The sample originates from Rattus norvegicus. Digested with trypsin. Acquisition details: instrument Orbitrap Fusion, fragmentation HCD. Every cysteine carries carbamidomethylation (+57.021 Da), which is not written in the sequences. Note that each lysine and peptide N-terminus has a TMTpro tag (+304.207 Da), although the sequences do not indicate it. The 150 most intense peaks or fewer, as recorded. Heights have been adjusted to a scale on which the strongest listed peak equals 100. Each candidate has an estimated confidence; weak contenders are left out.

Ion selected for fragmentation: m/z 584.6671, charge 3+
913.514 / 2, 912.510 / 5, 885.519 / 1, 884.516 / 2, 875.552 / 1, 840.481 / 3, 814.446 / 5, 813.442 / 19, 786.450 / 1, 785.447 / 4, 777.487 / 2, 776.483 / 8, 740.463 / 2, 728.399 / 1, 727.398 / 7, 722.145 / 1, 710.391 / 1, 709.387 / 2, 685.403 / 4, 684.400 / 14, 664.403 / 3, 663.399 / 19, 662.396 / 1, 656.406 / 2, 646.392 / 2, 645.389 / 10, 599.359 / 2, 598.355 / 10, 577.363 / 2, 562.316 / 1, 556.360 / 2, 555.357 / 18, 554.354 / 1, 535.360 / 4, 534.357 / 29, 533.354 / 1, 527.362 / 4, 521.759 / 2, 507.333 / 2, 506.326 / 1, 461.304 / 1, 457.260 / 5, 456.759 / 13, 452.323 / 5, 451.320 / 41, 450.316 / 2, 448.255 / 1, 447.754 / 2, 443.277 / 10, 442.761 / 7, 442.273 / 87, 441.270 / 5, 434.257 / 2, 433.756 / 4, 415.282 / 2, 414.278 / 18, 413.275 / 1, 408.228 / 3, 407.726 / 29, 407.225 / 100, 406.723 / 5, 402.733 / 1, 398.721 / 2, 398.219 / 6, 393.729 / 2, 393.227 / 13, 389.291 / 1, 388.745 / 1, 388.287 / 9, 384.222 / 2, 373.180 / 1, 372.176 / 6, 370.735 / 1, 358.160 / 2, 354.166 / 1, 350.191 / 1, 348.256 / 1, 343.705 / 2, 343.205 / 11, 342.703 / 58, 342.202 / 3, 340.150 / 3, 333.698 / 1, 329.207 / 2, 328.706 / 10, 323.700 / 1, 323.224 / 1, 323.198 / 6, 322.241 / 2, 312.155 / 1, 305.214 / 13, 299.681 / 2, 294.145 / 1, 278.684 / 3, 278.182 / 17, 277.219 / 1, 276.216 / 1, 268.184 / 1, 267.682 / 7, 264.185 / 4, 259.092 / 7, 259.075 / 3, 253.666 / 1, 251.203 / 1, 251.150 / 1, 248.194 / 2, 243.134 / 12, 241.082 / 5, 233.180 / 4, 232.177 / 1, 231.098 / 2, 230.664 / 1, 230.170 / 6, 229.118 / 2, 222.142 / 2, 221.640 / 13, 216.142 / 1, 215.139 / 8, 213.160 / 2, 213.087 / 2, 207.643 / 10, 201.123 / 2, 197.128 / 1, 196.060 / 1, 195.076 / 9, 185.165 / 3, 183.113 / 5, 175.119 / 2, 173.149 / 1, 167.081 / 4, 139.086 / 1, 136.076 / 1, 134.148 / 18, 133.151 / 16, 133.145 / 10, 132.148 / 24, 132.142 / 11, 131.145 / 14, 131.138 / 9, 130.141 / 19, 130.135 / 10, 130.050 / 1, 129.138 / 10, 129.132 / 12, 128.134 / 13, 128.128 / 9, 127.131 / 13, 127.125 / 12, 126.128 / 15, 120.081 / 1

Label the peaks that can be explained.
y1 +K 451.320 | y2 +M[+15.9949] 598.355 | y2^2+ 299.681 | y3 +E 727.398 | y4 +L 840.481 | b1 +H 442.273 | b1^2+ 221.640 | b2 +L 555.357 | b2^2+ 278.182 | b3 +E 684.400 | b3^2+ 342.703 | b4 +E 813.442 | b4^2+ 407.225 | b5 +V 912.510 | b5^2+ 456.759 | y2-CH4SO 534.357 | y2-CH4SO^2+ 267.682 | y3-CH4SO 663.399 | y3-H2O 709.387 | y4-CH4SO 776.483 | y5-CH4SO 875.552 | b3-H2O^2+ 333.698 | b4-H2O^2+ 398.219 | b5-H2O^2+ 447.754 | a1 414.278 | a2 527.362 | a3 656.406 | a4 785.447 | a5 884.516 | internal-VL-CO 185.165 | internal-EV-CO 201.123 | internal-VL 213.160 | internal-LE-CO 215.139 | internal-EV 229.118 | internal-EE-CO 231.098 | internal-EE-H2O 241.082 | internal-LE 243.134 | internal-EE 259.092 | internal-EEV-H2O 340.150 | internal-EVL 342.202 | internal-LEE-H2O 354.166 | internal-EEV 358.160 | internal-LEE 372.176 | whole tag 305.214 | reporter 126.128 | reporter 127.125 | reporter 127.131 | reporter 128.128 | reporter 128.134 | reporter 129.132 | reporter 129.138 | reporter 130.135 | reporter 130.141 | reporter 131.138 | reporter 131.145 | reporter 132.142 | reporter 132.148 | reporter 133.145 | reporter 133.151 | reporter 134.148 | internal-LE-CO 13C 216.142 | b1^2+ 13C 222.142 | y2-CH4SO^2+ 13C 268.184 | b2^2+ 13C 278.684 | b3^2+ 13C 343.205 | b3^2+ 13C2 343.705 | internal-LEE 13C 373.180 | b4-H2O^2+ 13C 398.721 | b4^2+ 13C 407.726 | b4^2+ 13C2 408.228 | a1 13C 415.282 | b1 13C 443.277 | b5-H2O^2+ 13C 448.255 | y1 13C 452.323 | b5^2+ 13C 457.260 | y2-CH4SO 13C 535.360 | b2 13C 556.360 | y2 13C 599.359 | y3-CH4SO 13C 664.403 | b3 13C 685.403 | y3-H2O 13C 710.391 | y3 13C 728.399 | y4-CH4SO 13C 777.487 | a4 13C 786.450 | b4 13C 814.446 | a5 13C 885.519 | b5 13C 913.514

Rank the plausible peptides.
HLEEVLEM[+15.9949]K
Match probability: 99%